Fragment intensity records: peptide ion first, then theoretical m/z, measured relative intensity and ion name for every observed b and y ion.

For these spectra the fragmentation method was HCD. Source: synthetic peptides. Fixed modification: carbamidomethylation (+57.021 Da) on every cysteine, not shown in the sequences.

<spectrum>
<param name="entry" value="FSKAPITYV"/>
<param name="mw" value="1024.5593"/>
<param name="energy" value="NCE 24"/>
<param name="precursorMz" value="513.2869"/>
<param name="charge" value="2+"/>
<masses>118.086 235.108 266.150 281.150 322.692 363.203 373.216 382.197 434.240 454.747 495.281 531.293 592.334 644.377 663.371 745.424 791.466 878.498 908.488</masses>
<heights>29 9 1 100 1 6 15 14 15 28 2 2 8 31 4 100 14 11 34</heights>
<label>"y1+" "b2+" "b5++" "y2+" "b6++" "b3+" "b7++" "y3+" "b4+" "b8++" "y4+" "b5+" "y5+" "b6+" "y6+" "b7+" "y7+" "y8+" "b8+"</label>
</spectrum>

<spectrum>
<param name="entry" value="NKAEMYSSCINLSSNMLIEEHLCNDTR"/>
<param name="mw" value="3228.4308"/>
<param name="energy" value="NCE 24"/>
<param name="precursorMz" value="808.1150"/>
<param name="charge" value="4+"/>
<masses>175.119 243.145 276.167 412.684 443.225 458.209 574.265 587.251 592.757 643.793 644.637 649.779 665.267 682.651 700.335 706.321 720.346 737.329 749.837 765.856 778.351 793.353 822.877 824.361 866.393 909.909 911.393 915.410 915.895 966.451 1023.473 1080.015 1173.495 1184.507</masses>
<heights>3 5 17 5 8 3 10 3 4 8 3 10 4 4 19 16 5 15 5 11 5 4 20 10 43 100 19 5 5 36 47 13 6 8</heights>
<label>"y1+" "b2+" "y2+" "b7++" "b4+" "y7++" "b5+" "y9++" "b10++" "y10++" "y16+++" "b11++" "y5+" "y17+++" "y11++" "b12++" "y18+++" "b6+" "b13++" "y12++" "y6+" "b14++" "y13++" "b7+" "y14++" "y15++" "b8+" "y7+" "b16++" "y16++" "y17++" "y18++" "y9+" "b10+"</label>
</spectrum>

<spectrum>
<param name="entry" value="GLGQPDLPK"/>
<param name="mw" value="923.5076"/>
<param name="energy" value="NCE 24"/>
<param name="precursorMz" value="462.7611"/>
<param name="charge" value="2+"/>
<masses>147.113 171.113 228.134 244.166 285.168 349.198 356.193 357.250 377.708 434.250 453.246 472.277 568.273 569.329 681.357 697.388 754.409 778.409</masses>
<heights>3 33 6 18 2 1 13 5 2 3 1 1 1 100 5 5 83 1</heights>
<label>"y1+" "b2+" "b3+" "y2+" "y5++" "y6++" "b4+" "y3+" "y7++" "y8++" "b5+" "y4+" "b6+" "y5+" "b7+" "y6+" "y7+" "b8+"</label>
</spectrum>

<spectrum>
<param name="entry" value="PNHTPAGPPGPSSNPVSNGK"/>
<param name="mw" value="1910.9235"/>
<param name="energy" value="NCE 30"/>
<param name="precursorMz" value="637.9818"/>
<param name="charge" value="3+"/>
<masses>147.113 204.134 212.103 274.135 301.169 318.177 338.164 349.162 386.690 405.209 435.217 450.210 463.728 493.749 504.278 512.254 547.262 555.770 570.786 599.286 601.330 618.299 619.312 647.823 656.307 675.321 715.373 731.868 754.368 772.374 782.392 802.405 889.437 926.448 986.490 1043.512 1140.564</masses>
<heights>9 11 7 3 11 11 21 10 82 27 7 36 25 58 4 4 13 5 28 6 65 12 93 17 11 100 16 14 6 10 3 20 19 31 43 37 85</heights>
<label>"y1+" "y2+" "b2+" "b5++" "y6++" "y3+" "b7++" "b3+" "b8++" "y4+" "b9++" "b4+" "b10++" "y10++" "y5+" "b11++" "b5+" "b12++" "y12++" "b13++" "y6+" "b6+" "y13++" "y14++" "b14++" "b7+" "y7+" "y16++" "b16++" "b8+" "y17++" "y8+" "y9+" "b10+" "y10+" "y11+" "y12+"</label>
</spectrum>